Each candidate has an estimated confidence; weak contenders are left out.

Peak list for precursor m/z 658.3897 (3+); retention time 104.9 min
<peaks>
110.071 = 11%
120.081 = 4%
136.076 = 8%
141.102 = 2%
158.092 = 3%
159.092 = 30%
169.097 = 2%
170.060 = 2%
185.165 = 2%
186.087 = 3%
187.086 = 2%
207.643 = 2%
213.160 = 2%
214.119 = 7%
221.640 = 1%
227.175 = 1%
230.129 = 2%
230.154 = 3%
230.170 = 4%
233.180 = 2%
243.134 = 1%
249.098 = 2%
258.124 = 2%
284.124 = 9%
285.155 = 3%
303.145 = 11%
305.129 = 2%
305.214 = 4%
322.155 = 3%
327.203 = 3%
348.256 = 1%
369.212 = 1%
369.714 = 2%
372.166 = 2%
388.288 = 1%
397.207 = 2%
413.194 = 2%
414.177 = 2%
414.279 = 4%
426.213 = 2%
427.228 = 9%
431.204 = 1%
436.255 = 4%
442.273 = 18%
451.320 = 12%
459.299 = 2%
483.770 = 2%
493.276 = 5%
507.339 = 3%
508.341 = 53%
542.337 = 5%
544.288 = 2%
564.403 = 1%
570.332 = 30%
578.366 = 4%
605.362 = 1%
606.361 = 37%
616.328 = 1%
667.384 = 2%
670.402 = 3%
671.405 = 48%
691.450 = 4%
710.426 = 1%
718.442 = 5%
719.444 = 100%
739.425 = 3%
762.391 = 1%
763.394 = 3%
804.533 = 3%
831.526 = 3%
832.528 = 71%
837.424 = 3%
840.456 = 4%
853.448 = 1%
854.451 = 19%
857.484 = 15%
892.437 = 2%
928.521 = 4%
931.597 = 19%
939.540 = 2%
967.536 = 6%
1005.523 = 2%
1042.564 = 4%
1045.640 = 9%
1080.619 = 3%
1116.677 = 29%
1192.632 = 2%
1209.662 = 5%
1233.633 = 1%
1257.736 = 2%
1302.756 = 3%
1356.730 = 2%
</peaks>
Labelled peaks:
y_1 +K(+304.21)	451.320
y_2 +G	508.341
y_3 +Y	671.405
y_4 +W	857.484
y_5 +A	928.521
y_6 +N	1042.564
b_1 +(+304.21)-M	436.255
b_2 +G	493.276
b_3 +L	606.361
b_4 +I	719.444
b_5 +I	832.528
b_6 +V	931.597
b_7 +N	1045.640
b_8 +A	1116.677
b_9 +W	1302.756
y_4-NH3	840.456
a_3	578.366
a_4	691.450
a_5	804.533
int. NA-CO	158.092
int. IV-CO	185.165
int. NA	186.087
int. IV	213.160
int. VN	214.119
int. LI	227.175
int. AW-CO	230.129
int. AW	258.124
int. VNA	285.155
int. IVN	327.203
int. NAW	372.166
imm(Y)	136.076
imm(W)	159.092
intact tag	305.214
Rank 1: (+304.21)-MGLIIVNAWYGK(+304.21)
Estimated confidence: very strong
Mods: a TMTpro tag on the N-terminus and a TMTpro tag on K12
Formula: C81[13C]14H151N17[15N]4O21S
Precursor error: +0.4 ppm
Intensity explained: 69%
Bonds covered: 11 of 11
Measured neutral mass: 1972.147 Da
Residues the ladder does not order: none

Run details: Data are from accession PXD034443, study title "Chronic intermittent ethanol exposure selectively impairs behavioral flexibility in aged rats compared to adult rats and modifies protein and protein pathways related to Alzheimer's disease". The analysed material came from Rattus norvegicus. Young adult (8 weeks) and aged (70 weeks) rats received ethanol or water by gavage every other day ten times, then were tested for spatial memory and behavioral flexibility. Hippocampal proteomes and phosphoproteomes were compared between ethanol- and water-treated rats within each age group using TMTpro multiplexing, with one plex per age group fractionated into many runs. Recorded for this sample: material: hippocampus; time: young adult (8 weeks old at start); tmt mix: ethanol gavage and water gavage rats; fraction: 8. The protein sample was treated with trypsin for digestion. The instrument was Q Exactive HF.